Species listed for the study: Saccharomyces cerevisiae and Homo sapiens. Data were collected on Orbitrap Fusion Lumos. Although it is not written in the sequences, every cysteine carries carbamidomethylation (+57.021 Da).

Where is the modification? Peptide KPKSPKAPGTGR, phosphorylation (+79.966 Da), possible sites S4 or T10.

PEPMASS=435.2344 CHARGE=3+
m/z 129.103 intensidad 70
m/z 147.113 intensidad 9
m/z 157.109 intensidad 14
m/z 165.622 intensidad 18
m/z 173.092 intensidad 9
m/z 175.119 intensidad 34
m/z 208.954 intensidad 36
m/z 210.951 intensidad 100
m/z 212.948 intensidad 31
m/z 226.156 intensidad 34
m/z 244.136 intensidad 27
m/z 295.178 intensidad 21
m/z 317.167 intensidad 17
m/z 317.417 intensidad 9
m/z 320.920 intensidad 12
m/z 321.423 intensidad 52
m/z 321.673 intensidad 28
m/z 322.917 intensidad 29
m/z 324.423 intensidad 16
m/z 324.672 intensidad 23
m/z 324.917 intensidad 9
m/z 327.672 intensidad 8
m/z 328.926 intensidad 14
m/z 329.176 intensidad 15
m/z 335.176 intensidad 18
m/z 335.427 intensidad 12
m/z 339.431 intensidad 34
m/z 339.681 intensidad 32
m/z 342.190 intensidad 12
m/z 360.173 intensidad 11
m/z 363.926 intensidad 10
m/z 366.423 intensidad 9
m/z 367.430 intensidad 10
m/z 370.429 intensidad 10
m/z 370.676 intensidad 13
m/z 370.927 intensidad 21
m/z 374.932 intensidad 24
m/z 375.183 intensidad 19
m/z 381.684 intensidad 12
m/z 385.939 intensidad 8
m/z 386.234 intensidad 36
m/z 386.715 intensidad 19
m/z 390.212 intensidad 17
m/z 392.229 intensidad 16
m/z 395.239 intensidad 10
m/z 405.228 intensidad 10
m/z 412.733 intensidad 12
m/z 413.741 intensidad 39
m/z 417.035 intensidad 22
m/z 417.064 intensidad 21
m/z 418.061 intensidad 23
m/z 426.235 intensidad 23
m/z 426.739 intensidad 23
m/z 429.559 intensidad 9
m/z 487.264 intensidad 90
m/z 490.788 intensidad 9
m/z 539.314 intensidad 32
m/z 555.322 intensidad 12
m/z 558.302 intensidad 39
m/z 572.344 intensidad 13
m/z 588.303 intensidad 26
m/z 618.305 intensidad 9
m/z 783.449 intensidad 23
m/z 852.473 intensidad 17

The assignment to S4 agrees with y5++ at 244.136, y5 at 487.264 and y6 at 558.302, while the assignment to T10 does not. The modification is on S4: KPKS[Phospho]PKAPGTGR.

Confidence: very strong, 99%
Peaks accounted for: {"157.109": "y1-H2O", "175.119": "y1", "226.156": "b2", "244.136": "y5++", "390.212": "y4", "392.229": "y8++", "426.739": "y9-H3PO4++", "429.559": "p-NH3+++", "487.264": "y5", "490.788": "y10-H3PO4++", "539.314": "y11-H3PO4++", "558.302": "y6", "588.303": "y11++", "618.305": "b5", "783.449": "y8", "852.473": "y9-H3PO4"}